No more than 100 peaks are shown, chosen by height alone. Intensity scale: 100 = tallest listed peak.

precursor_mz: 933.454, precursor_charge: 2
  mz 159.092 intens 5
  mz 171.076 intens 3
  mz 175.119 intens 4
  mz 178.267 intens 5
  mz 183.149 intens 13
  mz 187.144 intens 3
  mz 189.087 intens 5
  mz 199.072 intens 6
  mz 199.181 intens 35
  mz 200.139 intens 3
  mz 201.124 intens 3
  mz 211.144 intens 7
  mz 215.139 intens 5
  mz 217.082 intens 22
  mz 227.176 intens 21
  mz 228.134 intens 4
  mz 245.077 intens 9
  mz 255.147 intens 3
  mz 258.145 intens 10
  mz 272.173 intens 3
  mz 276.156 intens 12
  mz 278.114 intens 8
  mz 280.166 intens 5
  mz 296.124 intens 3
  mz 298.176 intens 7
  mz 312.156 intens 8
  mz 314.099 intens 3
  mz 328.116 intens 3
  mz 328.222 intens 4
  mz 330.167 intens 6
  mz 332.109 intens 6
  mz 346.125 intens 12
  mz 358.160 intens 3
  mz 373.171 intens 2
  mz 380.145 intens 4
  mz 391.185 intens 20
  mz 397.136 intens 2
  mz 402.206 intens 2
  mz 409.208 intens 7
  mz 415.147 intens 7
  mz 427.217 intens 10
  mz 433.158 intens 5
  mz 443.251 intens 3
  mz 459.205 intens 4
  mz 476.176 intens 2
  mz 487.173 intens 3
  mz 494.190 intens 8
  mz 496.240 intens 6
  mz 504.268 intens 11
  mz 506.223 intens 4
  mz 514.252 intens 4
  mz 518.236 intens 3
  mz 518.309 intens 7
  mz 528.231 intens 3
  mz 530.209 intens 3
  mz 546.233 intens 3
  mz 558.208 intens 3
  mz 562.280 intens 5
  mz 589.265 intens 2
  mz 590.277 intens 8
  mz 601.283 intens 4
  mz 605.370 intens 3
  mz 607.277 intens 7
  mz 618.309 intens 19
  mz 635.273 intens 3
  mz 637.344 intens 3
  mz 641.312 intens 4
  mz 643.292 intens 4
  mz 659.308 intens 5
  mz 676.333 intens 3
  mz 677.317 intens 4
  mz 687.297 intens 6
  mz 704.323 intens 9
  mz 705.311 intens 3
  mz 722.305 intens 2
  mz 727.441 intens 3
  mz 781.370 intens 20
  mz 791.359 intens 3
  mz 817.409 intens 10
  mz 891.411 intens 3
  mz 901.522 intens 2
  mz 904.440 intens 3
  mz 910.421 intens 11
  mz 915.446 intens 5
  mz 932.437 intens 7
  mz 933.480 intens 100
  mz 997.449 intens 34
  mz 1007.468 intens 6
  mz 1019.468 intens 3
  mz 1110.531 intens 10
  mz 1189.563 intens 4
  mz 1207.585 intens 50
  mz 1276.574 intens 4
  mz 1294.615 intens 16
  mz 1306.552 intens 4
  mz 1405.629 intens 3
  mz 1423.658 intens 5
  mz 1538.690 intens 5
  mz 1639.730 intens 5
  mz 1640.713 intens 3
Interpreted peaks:
276.156: y2
391.185: y3
504.268: y4
618.309: y5
781.370: y6
910.421: y7
997.449: y8
1110.531: y9
1207.585: y10
1294.615: y11
1423.658: y12
1538.690: y13
1639.730: y14
227.176: b2
328.222: b3
443.251: b4
258.145: y2-H2O
373.171: y3-H2O
601.283: y5-NH3
641.312: b6-H2O
199.181: a2
183.149: int. PI-CO
187.144: int. LT-CO
189.087: int. TD-CO
199.072: int. TD-H2O
200.139: int. NI-CO
201.124: int. IS
211.144: int. PI
215.139: int. LT
217.082: int. TD
228.134: int. NI
245.077: int. DE
278.114: int. YN
280.166: int. SPI-H2O
298.176: int. SPI
312.156: int. LTD-H2O
314.099: int. DES-H2O
328.116: int. TDE-H2O
330.167: int. LTD
332.109: int. DES
346.125: int. TDE
358.160: int. IDE
380.145: int. SEY
427.217: int. ESPI
433.158: int. TDES
494.190: int. SEYN
506.223: int. YNID
704.323: int. PISEYN
Top hit: ILTDESPISEYNIDEK (confidence 0.99)
Modified residues: none; Share of listed intensity explained: 61%; Bonds covered: 13 of 15; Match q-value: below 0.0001; Observed mass: 1864.893 Da; Residues whose order the peaks leave open: E15-K16

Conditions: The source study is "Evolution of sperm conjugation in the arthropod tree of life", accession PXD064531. Conditions of this sample: organism: Cuerna striata; material: spermatostyles (pooled from several males); extract: SDS-PAGE gel slice, in-gel tryptic digest; fraction: gel slice 3. Enzyme: trypsin. Which instrument? Orbitrap Fusion Lumos.